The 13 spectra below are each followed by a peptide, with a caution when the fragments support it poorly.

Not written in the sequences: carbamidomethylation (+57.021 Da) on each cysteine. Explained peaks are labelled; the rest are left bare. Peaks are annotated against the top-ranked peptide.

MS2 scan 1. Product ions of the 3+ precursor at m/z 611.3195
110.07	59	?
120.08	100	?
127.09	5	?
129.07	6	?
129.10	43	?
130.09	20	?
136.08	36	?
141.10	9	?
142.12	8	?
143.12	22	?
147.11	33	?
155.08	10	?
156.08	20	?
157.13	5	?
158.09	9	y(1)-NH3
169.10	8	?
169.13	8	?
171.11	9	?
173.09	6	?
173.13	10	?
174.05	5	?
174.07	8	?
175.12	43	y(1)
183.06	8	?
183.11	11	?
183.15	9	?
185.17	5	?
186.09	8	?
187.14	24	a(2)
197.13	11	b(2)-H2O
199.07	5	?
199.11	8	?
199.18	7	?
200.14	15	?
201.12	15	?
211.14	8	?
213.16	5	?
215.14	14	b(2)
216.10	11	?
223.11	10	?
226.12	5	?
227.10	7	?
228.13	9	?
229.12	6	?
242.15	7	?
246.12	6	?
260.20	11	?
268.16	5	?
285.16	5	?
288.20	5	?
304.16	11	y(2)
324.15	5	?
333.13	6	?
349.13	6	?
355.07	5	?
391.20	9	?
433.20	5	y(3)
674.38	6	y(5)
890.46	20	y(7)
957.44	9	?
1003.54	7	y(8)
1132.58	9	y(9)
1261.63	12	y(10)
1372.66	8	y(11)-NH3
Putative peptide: ITNLQEEISELKEER via the M+1 peak, near certain
Mods: none; Precursor neutral mass: 1830.937 Da (M+1 peak)

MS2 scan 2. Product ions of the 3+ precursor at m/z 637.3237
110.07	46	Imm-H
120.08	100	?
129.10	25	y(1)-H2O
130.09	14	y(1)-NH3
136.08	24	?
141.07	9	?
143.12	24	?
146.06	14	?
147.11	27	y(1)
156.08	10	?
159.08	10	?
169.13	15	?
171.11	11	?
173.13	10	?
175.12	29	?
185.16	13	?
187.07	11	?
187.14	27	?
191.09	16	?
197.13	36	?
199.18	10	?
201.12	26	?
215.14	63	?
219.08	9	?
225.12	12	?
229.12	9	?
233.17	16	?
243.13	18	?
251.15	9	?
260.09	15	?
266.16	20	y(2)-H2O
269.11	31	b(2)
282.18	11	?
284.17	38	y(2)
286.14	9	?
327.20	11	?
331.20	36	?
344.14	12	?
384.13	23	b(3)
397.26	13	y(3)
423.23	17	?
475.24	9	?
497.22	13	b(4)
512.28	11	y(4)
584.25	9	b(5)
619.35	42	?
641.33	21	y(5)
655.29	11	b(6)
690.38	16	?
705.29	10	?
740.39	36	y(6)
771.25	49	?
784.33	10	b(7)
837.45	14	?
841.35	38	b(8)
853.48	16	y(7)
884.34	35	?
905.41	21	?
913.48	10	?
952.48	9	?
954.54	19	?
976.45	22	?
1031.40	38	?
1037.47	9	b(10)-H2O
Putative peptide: MHDISAEGITLVEDIHK via the M+2 peak, near certain
Mods: none; Precursor neutral mass: 1908.949 Da (M+2 peak)

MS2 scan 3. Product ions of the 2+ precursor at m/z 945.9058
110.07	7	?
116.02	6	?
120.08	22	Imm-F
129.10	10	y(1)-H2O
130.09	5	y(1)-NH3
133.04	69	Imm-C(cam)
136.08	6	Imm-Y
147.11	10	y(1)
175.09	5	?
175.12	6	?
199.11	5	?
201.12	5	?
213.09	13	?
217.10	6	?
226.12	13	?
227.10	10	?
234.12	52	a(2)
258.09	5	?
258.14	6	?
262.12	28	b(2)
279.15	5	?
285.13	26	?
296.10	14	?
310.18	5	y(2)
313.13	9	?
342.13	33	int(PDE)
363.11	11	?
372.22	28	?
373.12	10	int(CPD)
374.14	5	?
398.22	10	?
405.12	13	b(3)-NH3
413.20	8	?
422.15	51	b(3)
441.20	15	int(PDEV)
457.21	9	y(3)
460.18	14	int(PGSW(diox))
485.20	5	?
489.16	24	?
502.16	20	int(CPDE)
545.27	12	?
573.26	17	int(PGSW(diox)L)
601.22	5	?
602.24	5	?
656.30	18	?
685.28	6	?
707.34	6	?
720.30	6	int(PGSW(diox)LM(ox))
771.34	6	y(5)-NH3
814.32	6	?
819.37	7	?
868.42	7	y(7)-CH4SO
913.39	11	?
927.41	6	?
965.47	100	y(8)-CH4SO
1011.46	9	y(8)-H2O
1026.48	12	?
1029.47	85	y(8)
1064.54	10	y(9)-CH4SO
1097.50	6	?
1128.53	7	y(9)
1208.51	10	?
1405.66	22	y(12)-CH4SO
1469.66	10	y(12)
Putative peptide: NFCPDEVPGSW(diox)LM(ox)YK, very likely
Mods: dioxidation on W11 and oxidation on M13; Precursor neutral mass: 1889.797 Da

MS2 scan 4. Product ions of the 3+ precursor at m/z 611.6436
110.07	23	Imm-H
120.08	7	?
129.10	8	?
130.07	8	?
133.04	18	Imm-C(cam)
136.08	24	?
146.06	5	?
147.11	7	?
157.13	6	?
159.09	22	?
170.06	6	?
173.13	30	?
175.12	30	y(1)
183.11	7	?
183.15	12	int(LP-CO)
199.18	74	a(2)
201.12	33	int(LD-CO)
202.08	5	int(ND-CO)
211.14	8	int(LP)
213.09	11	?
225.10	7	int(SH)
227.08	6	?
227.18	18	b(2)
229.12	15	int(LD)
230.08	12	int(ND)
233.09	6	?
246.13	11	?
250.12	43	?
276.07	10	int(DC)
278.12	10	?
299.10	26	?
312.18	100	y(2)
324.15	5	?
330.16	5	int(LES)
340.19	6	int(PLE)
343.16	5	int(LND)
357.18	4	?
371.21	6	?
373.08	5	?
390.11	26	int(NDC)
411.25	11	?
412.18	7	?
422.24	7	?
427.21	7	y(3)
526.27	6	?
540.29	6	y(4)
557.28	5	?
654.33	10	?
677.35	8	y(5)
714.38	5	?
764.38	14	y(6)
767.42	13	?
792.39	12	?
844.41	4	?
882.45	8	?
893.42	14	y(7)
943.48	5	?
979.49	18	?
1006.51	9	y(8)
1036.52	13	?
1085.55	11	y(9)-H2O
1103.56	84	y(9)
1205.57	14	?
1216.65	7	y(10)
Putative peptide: LLNDCLPLESHLDHR via the M+1 peak, near certain
Mods: only the fixed ones; Precursor neutral mass: 1831.909 Da (M+1 peak)

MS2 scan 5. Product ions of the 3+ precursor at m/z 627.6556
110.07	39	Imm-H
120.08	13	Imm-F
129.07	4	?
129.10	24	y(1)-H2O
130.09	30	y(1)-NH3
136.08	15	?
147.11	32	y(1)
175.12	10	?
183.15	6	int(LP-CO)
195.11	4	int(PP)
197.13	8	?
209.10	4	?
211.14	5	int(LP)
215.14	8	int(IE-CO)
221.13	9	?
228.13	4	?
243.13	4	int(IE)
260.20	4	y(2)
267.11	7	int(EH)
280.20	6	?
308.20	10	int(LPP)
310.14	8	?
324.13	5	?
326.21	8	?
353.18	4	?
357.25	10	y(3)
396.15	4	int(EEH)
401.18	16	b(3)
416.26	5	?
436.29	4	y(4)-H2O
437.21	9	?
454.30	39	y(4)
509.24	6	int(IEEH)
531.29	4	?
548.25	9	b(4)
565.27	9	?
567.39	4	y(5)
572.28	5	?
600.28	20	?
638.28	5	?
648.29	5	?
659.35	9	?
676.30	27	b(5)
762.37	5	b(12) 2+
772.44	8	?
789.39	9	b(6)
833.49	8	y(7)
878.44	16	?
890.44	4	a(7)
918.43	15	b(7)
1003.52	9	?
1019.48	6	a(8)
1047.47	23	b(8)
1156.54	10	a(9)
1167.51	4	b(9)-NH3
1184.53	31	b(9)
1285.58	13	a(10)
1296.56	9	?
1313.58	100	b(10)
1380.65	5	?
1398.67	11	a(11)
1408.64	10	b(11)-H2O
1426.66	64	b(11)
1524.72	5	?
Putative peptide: REDFQIEEHELPPLK via the M+1 peak, near certain
Mods: none; Precursor neutral mass: 1879.945 Da (M+1 peak)

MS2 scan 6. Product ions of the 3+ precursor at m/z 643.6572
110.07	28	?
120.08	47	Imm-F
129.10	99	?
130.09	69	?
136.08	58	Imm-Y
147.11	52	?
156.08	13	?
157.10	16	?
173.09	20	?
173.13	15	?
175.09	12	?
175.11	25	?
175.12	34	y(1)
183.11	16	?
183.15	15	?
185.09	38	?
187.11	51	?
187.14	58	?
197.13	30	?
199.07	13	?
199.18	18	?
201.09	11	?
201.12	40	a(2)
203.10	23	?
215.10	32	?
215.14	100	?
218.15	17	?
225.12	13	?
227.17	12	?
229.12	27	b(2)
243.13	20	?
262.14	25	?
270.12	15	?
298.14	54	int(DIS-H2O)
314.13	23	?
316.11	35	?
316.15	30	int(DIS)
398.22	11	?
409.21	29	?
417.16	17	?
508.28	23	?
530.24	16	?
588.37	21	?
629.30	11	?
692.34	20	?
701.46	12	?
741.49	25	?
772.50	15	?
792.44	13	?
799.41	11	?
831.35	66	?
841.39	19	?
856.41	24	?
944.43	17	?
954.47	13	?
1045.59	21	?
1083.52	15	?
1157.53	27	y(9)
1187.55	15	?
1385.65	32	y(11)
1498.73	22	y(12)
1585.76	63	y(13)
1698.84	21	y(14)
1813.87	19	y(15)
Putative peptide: LDISIIDRGESFYQDR via the M+2 peak, very likely
Mods: none; Precursor neutral mass: 1927.950 Da (M+2 peak)

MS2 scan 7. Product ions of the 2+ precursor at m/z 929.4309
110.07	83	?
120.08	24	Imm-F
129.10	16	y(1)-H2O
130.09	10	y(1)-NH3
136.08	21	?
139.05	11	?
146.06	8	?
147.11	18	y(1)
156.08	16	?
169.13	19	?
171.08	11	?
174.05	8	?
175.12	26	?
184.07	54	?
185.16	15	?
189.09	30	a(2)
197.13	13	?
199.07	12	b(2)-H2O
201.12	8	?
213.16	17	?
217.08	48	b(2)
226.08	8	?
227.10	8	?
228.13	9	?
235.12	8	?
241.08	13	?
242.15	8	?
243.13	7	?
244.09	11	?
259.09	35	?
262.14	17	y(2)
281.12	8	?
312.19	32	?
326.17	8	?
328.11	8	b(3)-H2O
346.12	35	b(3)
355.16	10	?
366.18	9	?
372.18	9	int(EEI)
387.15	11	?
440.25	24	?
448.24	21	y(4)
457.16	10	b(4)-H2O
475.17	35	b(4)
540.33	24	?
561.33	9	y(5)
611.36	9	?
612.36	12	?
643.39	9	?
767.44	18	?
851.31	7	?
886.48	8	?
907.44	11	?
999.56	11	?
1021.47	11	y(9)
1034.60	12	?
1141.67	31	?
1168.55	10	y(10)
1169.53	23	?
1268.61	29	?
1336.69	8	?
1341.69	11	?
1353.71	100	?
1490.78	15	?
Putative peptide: SEEEIVFDSEELSVDK via the M+3 peak, near certain
Mods: none; Precursor neutral mass: 1856.847 Da (M+3 peak)

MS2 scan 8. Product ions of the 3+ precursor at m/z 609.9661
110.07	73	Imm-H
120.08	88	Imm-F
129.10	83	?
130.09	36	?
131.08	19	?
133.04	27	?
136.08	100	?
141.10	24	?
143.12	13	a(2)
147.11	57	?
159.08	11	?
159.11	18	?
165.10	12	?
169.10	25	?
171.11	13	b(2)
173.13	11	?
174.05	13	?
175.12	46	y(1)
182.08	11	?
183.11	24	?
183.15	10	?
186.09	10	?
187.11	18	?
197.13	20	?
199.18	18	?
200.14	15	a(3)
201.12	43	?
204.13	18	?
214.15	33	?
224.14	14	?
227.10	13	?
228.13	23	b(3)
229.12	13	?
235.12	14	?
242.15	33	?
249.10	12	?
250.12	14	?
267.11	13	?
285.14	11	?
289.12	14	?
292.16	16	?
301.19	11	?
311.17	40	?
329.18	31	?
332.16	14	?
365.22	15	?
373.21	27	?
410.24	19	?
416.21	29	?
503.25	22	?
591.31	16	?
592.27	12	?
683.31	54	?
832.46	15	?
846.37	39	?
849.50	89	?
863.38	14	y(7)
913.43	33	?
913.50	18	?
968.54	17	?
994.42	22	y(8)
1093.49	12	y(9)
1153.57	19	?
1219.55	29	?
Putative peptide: IGGIQQHVMSEGMHFR via the M+1 peak, likely
Precursor neutral mass: 1826.876 Da (M+1 peak)

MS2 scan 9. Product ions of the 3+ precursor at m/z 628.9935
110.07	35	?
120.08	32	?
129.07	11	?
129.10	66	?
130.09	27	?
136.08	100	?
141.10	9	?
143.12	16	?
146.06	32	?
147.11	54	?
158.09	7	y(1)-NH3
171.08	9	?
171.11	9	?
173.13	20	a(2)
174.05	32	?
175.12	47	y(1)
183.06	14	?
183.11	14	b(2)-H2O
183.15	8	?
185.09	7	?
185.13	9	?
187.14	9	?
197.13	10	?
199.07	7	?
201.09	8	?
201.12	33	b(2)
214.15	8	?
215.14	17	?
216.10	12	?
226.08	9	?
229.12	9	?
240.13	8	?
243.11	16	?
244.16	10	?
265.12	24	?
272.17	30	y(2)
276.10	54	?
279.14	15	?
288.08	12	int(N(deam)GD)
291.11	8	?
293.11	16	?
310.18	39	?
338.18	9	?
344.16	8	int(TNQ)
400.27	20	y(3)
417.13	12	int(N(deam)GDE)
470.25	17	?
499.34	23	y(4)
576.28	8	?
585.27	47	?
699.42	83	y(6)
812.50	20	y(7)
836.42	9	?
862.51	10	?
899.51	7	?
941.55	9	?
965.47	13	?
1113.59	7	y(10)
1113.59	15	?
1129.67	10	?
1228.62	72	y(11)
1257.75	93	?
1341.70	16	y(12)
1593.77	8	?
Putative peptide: LSTNQIN(deam)GDEIAEVKPR, very likely
Mods: deamidation on N7; Precursor neutral mass: 1883.959 Da

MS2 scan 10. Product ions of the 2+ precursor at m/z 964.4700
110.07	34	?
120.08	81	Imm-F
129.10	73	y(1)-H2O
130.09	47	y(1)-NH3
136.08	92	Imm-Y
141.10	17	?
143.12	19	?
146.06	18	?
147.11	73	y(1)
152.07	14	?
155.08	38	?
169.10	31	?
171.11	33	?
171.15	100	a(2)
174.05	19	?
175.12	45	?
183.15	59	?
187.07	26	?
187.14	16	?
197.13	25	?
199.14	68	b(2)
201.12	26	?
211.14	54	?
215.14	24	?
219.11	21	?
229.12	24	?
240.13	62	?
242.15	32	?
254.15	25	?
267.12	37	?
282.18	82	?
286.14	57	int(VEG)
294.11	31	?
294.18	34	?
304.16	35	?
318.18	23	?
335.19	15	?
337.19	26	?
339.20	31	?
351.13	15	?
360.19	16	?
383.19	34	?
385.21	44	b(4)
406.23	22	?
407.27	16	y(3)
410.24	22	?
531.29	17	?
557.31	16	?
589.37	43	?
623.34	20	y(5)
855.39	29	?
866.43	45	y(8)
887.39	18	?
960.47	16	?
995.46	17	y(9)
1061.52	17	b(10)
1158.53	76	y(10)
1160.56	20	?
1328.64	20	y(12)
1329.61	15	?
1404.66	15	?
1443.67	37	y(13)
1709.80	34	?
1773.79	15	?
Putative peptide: VVEGVN(deam)GIYEGGETDFIK via the M+1 peak, very likely
Mods: deamidation on N6; Taxon: Spodoptera frugiperda; Precursor neutral mass: 1926.925 Da (M+1 peak)

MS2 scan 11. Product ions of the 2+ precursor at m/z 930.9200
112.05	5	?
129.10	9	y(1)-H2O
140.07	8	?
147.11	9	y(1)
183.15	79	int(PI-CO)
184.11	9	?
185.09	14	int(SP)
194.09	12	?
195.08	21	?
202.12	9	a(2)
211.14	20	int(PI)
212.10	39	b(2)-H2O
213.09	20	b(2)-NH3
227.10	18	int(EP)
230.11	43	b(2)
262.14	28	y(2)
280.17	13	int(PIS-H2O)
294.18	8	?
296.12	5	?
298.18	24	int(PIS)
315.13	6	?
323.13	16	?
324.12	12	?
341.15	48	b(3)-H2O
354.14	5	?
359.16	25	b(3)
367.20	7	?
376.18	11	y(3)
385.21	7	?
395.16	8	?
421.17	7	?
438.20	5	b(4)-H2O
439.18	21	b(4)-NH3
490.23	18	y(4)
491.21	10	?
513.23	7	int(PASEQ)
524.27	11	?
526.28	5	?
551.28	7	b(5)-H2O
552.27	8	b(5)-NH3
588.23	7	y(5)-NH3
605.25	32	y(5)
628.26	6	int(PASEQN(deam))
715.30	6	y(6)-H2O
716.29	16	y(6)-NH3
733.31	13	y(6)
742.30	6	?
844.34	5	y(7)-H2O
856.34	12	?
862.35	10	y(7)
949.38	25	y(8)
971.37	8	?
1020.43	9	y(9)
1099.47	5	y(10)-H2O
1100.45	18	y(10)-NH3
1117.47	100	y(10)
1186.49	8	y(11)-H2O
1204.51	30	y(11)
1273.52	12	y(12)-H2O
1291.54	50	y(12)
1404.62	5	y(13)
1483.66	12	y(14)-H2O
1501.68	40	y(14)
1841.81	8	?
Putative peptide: QTEPISSPASEQN(deam)NNDK via the M+1 peak, likely; or QTEPISSPASEQNN(deam)NDK via the M+1 peak, long shot
Precursor neutral mass: 1859.825 Da (M+1 peak)

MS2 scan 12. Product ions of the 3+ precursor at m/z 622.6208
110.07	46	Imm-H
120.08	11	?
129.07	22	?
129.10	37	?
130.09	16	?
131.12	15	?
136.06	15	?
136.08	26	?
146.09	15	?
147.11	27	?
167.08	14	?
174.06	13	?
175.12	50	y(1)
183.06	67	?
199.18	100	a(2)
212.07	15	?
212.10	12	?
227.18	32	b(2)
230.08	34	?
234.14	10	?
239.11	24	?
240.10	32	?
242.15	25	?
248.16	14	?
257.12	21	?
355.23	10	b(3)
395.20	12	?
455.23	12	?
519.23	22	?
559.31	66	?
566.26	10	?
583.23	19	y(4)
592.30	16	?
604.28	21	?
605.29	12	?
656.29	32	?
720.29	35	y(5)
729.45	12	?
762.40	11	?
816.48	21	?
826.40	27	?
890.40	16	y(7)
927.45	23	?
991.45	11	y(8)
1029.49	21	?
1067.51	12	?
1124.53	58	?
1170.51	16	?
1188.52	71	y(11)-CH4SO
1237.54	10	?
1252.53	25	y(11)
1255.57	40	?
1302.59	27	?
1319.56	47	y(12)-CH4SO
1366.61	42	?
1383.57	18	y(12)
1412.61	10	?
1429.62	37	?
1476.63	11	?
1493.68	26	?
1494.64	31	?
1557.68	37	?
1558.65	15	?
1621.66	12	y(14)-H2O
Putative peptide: ILQQMGGM(ox)TGLHNM(diox)MR, toss-up; or ILQQMGGM(ox)TGLHNMM(diox)R, toss-up
The fragments leave the site open.
Precursor neutral mass: 1864.841 Da

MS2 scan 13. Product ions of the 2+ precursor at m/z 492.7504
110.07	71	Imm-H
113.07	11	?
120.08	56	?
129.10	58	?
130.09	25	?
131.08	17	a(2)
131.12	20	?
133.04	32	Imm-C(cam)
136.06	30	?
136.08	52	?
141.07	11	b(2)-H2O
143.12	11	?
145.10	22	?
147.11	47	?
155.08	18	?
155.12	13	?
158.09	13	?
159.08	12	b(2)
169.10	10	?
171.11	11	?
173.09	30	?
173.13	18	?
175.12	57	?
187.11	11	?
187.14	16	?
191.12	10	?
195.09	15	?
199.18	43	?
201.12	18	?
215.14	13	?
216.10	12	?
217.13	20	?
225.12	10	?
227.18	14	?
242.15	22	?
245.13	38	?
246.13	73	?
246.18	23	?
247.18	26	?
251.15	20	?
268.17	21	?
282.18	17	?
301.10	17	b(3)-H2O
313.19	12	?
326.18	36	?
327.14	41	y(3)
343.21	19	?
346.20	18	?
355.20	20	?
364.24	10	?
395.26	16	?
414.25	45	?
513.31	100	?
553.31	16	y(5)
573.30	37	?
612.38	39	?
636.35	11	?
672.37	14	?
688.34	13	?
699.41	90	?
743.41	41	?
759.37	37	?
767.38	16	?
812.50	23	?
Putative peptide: GTCILLHGN, toss-up
Precursor neutral mass: 983.486 Da

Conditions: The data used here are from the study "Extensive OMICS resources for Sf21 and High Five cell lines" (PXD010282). The study's record names Spodoptera frugiperda and Trichoplusia ni. The protein sample was treated with trypsin for digestion. Fragment peaks have been charge-reduced to 1+ wherever their charge could be determined.